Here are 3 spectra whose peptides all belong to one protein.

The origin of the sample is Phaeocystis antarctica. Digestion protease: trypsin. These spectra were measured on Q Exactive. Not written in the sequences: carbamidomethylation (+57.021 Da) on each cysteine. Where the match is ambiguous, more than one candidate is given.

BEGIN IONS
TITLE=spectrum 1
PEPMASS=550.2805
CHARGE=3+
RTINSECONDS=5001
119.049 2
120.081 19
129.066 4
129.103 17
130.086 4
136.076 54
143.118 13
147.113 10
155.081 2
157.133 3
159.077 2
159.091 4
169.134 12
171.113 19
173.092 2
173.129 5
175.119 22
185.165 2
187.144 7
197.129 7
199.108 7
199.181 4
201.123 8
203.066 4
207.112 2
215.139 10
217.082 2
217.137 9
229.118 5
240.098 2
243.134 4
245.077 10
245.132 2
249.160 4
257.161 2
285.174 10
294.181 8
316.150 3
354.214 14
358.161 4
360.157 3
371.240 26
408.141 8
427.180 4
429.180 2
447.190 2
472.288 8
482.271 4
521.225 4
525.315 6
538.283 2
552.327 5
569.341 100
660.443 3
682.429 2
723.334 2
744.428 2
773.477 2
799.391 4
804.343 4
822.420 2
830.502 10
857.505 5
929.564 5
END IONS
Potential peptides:
1. LMDSIDEYIPTPVR - high
Assignments:
136.076,immonium Y
169.134,int PV-CO
171.113,int PT-CO
173.129,int SI-CO
175.119,y1
197.129,int PV
199.108,int PT
201.123,int SI
203.066,int DS
217.082,int DE-CO
217.137,a2
229.118,int ID
245.077,int DE
245.132,b2
257.161,y2-NH3
285.174,y5^2
316.150,int DSI
354.214,y3-NH3
358.161,int IDE
360.157,b3
371.240,y3
408.141,int DEY
429.180,b4-H2O
447.190,b4
472.288,y4
521.225,int IDEY
569.341,y5
682.429,y6
804.343,b7

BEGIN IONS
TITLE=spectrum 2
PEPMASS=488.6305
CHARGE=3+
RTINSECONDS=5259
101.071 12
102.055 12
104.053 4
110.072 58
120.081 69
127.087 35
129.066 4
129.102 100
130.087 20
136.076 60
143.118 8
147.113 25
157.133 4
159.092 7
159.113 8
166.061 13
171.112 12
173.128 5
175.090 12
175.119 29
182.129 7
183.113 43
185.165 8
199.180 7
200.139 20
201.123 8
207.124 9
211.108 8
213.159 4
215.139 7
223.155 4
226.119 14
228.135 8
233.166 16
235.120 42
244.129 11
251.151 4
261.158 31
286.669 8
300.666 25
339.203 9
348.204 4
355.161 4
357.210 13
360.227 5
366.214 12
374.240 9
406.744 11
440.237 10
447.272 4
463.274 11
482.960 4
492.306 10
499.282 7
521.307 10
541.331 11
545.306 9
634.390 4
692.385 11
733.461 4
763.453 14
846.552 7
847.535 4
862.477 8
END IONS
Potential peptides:
1. QVGVPHLVIFLNK - high
Assignments:
101.071,a1
110.072,immonium H
120.081,immonium F
129.102,y1-H2O
130.087,y1-NH3
147.113,y1
200.139,a2
211.108,b2-NH3
228.135,b2
244.129,y2-NH3
261.158,y2
300.666,b6-H2O^2
348.204,int PHL
357.210,y3-NH3
360.227,int VIF
366.214,b7^2
374.240,y3
406.744,b8-H2O^2
447.272,int VPHL
482.960,p-NH3^3
492.306,y8^2
521.307,y4
634.390,y5
733.461,y6
846.552,y7

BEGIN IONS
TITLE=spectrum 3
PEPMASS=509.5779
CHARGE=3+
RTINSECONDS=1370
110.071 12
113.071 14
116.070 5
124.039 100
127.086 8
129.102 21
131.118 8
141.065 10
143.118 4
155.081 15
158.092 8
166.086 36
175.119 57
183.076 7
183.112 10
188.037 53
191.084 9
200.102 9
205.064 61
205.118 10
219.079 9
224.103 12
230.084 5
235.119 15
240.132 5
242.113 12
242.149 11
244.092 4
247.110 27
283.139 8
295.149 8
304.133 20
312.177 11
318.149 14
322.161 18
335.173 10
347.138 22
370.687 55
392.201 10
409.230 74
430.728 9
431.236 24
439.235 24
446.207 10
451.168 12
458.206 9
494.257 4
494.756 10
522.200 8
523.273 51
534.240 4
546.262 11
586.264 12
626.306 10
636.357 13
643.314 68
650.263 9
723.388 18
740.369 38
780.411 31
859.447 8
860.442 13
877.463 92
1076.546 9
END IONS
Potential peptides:
1. GM(ox)VM(ox)AQPGSINPHR - high
Assignments:
110.071,immonium H
127.086,int PG-CO
141.065,b2-CH4SO
155.081,int PG
158.092,y1-NH3
175.119,y1
191.084,int M(ox)A-CO
200.102,int AQ
205.064,b2
205.118,y3^2
219.079,int M(ox)A
224.103,int PGS-H2O
235.119,int PH
240.132,b3-CH4SO
242.113,int PGS
247.110,int M(ox)V
283.139,int QPG
295.149,y2-NH3
304.133,b3
312.177,y2
318.149,int VM(ox)A
347.138,int M(ox)AQ
392.201,y3-NH3
409.230,y3
439.235,y8^2
446.207,int VM(ox)AQ
451.168,b4
458.206,b5-CH4SO
494.257,y9-H2O^2
522.200,b5
523.273,y4
586.264,b6-CH4SO
636.357,y5
650.263,b6
723.388,y6
780.411,y7
859.447,y8-H2O
860.442,y8-NH3
877.463,y8

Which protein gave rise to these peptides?
Elongation factor Tu (tufA, G9FI86).

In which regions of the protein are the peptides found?
QVGVPHLVIFLNK (126-138), LMDSIDEYIPTPVR (202-215), GMVMAQPGSINPHR (300-313).

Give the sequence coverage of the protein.
41 out of 409 residues (10%).